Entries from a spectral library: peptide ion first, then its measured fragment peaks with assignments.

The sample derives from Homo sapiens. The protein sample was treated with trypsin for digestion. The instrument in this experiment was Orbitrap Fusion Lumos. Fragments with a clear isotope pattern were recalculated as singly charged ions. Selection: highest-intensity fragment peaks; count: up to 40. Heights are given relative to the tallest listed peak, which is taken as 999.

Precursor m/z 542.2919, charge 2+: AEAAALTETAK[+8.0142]
129.102 152
136.075 310
147.970 161
147.978 174
147.987 235
147.996 208
148.004 222
148.013 404
148.022 629
148.042 832
148.051 647
148.060 278
148.068 172
148.077 190
148.104 164
148.113 116
173.092 352 a2
185.127 138
200.139 230
201.087 581 b2
223.108 811
249.160 438
251.103 429
272.124 372 b3
277.155 165
315.166 130
434.214 137
491.763 177
557.302 239 y5
670.387 461 y6
734.331 815
737.286 238
741.424 562 y7
808.327 778
812.460 400 y8
833.400 787
842.425 412
869.408 165
883.497 999 y9
1083.575 894 parent
How sure: 99%

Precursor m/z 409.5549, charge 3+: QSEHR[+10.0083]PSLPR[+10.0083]
110.071 73 immonium H
120.081 40
129.102 77
136.075 104
137.116 93
143.118 48
159.113 150
175.119 48
185.127 63 y1
187.107 57
187.144 35
199.180 67
201.123 47
233.131 63
249.123 51
277.118 49
282.180 39 y2
290.178 34 y5²⁺
352.695 41
397.877 64
400.210 36
500.251 52
557.296 123
579.350 163 y5
592.295 169
615.354 48
620.315 37
631.283 66 b5-NH3
631.342 240
654.355 168
704.355 36
721.361 41
745.459 111 y6
817.355 48
882.517 305 y7
1011.559 143 y8
1098.593 197 y9
1207.635 579
1209.628 999
1225.644 141
How sure: 99%

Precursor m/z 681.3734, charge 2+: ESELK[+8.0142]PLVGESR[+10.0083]
129.102 19
137.116 70
178.253 32
221.085 13
222.058 11
227.104 21
230.077 12
239.095 25
243.133 11
250.201 22
272.160 13 y2
276.101 14
299.062 18
328.114 43 b3-H2O
346.125 54 b3
368.703 10
413.636 10
452.274 19 y8²⁺
459.210 19 b4
508.814 13 y9²⁺
548.057 11
616.852 25 y11²⁺
629.305 13
670.381 16 y6
671.854 18
673.312 21
727.853 12
758.348 40
767.430 493 y7
807.473 14
859.393 50
903.536 58 y8
969.450 13
987.455 79
1016.616 12 y9
1018.530 21
1086.518 11
1343.720 216
1361.736 999 parent
1513.677 30
How sure: 99%